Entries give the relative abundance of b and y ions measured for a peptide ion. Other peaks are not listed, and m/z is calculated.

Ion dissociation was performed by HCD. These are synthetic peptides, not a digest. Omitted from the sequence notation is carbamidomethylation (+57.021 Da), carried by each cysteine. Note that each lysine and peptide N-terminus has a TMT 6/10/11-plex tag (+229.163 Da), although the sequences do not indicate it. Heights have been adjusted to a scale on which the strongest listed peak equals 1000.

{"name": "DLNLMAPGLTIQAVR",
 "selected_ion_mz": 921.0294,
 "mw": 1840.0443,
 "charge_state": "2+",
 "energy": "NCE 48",
 "peaks": [[175.119,350,"y1"],[274.187,40,"y2"],[345.197,1000,"b1"],[458.281,300,"b2"],[473.283,30,"y4"],[572.324,820,"b3"],[586.367,40,"y5"],[685.408,420,"b4"],[687.415,20,"y6"],[816.449,210,"b5"],[857.520,10,"y8"],[887.486,140,"b6"],[954.573,90,"y9"],[1025.610,40,"y10"],[1041.560,30,"b8"],[1156.651,30,"y11"],[1269.735,20,"y12"],[1383.778,20,"y13"],[1496.862,20,"y14"]]}

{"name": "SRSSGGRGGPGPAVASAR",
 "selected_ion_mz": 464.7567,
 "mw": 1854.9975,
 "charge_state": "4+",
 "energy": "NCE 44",
 "peaks": [[175.119,1000,"y1"],[237.155,174,"b2++"],[246.156,130,"y2"],[280.671,29,"b3++"],[306.509,87,"b7+++"],[317.202,87,"b1"],[325.516,58,"b8+++"],[333.188,333,"y3"],[336.195,58,"y7++"],[344.523,72,"b9+++"],[376.874,29,"b10+++"],[381.209,116,"b6++"],[395.881,333,"b11+++"],[404.225,870,"y4"],[428.232,362,"b12+++"],[451.911,319,"b13+++"],[459.259,43,"b7++"],[470.254,29,"y11++"],[473.303,29,"b2"],[484.934,87,"b14+++"],[487.770,43,"b8++"],[503.294,609,"y5"],[516.281,43,"b9++"],[564.807,101,"b10++"],[574.331,565,"y6"],[593.318,290,"b11++"],[605.326,58,"y14++"],[641.844,116,"b12++"],[648.842,72,"y15++"],[671.383,275,"y7"],[677.363,275,"b13++"],[692.358,101,"y16++"],[704.389,87,"b5"],[726.897,43,"b14++"],[728.405,290,"y8"],[761.410,87,"b6"],[762.416,58,"b15++"],[825.458,87,"y9"],[882.479,58,"y10"],[939.501,101,"y11"]]}

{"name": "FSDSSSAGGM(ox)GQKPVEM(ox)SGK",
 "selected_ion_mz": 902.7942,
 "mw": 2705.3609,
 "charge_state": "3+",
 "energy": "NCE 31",
 "peaks": [[377.239,333,"b1"],[433.297,167,"y2"],[520.329,167,"y3"],[579.298,1000,"b3"],[857.927,833,"b13++"],[898.476,333,"y13++"],[992.528,667,"y7"],[1020.509,167,"b16++"],[1021.027,167,"y16++"],[1064.543,333,"y17++"]]}

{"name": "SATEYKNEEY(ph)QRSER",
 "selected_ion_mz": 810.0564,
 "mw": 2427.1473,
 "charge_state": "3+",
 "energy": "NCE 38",
 "peaks": [[175.119,1000,"y1"],[304.162,130,"y2"],[317.202,340,"b1"],[388.239,240,"b2"],[391.194,430,"y3"],[459.695,50,"y6++"],[489.287,170,"b3"],[524.216,50,"y7++"],[547.295,40,"y4"],[569.829,310,"b6++"],[618.330,440,"b4"],[626.851,220,"b7++"],[645.759,50,"y9++"],[675.353,30,"y5"],[691.372,340,"b8++"],[755.893,410,"b9++"],[781.393,120,"b5"],[824.388,60,"y10++"],[877.408,80,"b10++"],[905.920,130,"y11++"],[918.383,120,"y6"],[941.437,100,"b11++"],[1019.488,80,"b12++"],[1020.965,70,"y13++"],[1047.426,100,"y7"],[1056.484,70,"y14++"],[1127.525,350,"b14++"],[1290.511,50,"y9"]]}

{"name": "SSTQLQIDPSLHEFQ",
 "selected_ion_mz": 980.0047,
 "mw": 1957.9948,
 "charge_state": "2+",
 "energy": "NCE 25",
 "peaks": [[147.076,40,"y1"],[317.202,20,"b1"],[404.234,20,"b2"],[560.246,270,"y4"],[633.341,60,"b4"],[673.330,60,"y5"],[746.425,70,"b5"],[760.362,20,"y6"],[768.915,410,"b12++"],[833.436,910,"b13++"],[857.415,750,"y7"],[874.483,130,"b6"],[906.970,720,"b14++"],[972.442,110,"y8"],[987.567,190,"b7"],[1085.526,40,"y9"],[1102.594,1000,"b8"],[1286.679,60,"b10"],[1399.763,200,"b11"]]}

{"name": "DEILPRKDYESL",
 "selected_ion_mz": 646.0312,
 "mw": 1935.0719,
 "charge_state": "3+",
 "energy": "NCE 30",
 "peaks": [[132.102,200,"y1"],[219.134,400,"y2"],[345.197,733,"b1"],[474.240,867,"b2"],[477.285,133,"b6++"],[587.324,1000,"b3"],[618.843,267,"y8++"],[675.385,200,"y9++"],[700.408,533,"b4"],[713.427,133,"b8++"],[731.927,600,"y10++"],[796.448,400,"y11++"],[983.525,67,"y6"]]}

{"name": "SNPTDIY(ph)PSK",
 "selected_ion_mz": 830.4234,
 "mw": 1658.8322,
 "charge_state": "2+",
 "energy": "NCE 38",
 "peaks": [[317.202,350,"b1"],[376.276,390,"y1"],[431.245,760,"b2"],[463.308,50,"y2"],[528.298,50,"b3"],[560.361,1000,"y3"],[615.304,20,"y8++"],[629.346,110,"b4"],[744.373,860,"b5"],[803.390,260,"y4"],[857.457,220,"b6"],[916.474,260,"y5"],[1031.501,80,"y6"],[1100.486,140,"b7"],[1132.549,40,"y7"],[1229.602,140,"y8"],[1343.645,10,"y9"]]}

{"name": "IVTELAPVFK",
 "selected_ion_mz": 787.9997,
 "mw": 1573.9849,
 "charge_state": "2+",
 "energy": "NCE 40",
 "peaks": [[343.254,1000,"b1"],[376.276,490,"y1"],[442.323,420,"b2"],[523.344,450,"y2"],[543.370,210,"b3"],[622.413,50,"y3"],[672.413,600,"b4"],[719.465,720,"y4"],[785.497,360,"b5"],[790.502,190,"y5"],[856.534,260,"b6"],[903.586,60,"y6"],[953.587,10,"b7"],[1032.629,30,"y7"],[1052.655,20,"b8"],[1133.677,40,"y8"],[1232.745,30,"y9"]]}

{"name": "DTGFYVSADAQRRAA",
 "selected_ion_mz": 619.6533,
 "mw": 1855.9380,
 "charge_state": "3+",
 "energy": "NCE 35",
 "peaks": [[161.092,20,"y2"],[301.180,190,"y5++"],[317.193,80,"y3"],[336.699,1000,"y6++"],[345.197,140,"b1"],[394.212,50,"y7++"],[429.731,30,"y8++"],[446.245,50,"b2"],[473.247,40,"y9++"],[503.266,220,"b3"],[650.335,760,"b4"],[672.390,110,"y6"],[706.357,60,"y13++"],[756.881,310,"y14++"],[770.883,30,"b12++"],[787.417,30,"y7"],[813.398,550,"b5"],[858.454,30,"y8"],[912.466,100,"b6"],[945.486,40,"y9"],[999.498,40,"b7"],[1185.562,130,"b9"]]}

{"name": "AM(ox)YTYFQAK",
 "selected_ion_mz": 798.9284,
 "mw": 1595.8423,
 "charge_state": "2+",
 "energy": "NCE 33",
 "peaks": [[301.207,980,"b1"],[376.276,1000,"y1"],[447.313,810,"y2"],[448.243,310,"b2"],[575.371,650,"y3"],[611.306,200,"b3"],[712.354,260,"b4"],[722.440,800,"y4"],[875.417,250,"b5"],[885.503,770,"y5"],[986.551,470,"y6"],[1022.485,130,"b6"],[1149.614,360,"y7"],[1221.581,110,"b8"],[1296.650,90,"y8"]]}

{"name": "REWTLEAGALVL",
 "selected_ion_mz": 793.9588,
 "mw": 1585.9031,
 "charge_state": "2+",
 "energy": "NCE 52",
 "peaks": [[132.102,70,"y1"],[231.170,130,"y2"],[344.254,560,"y3"],[386.271,310,"b1"],[472.313,10,"y5"],[515.314,150,"b2"],[522.787,1000,"b6++"],[558.306,190,"b7++"],[586.817,140,"b8++"],[701.393,70,"b3"],[802.441,150,"b4"],[915.525,80,"b5"],[1044.568,170,"b6"],[1115.605,30,"b7"],[1172.626,110,"b8"]]}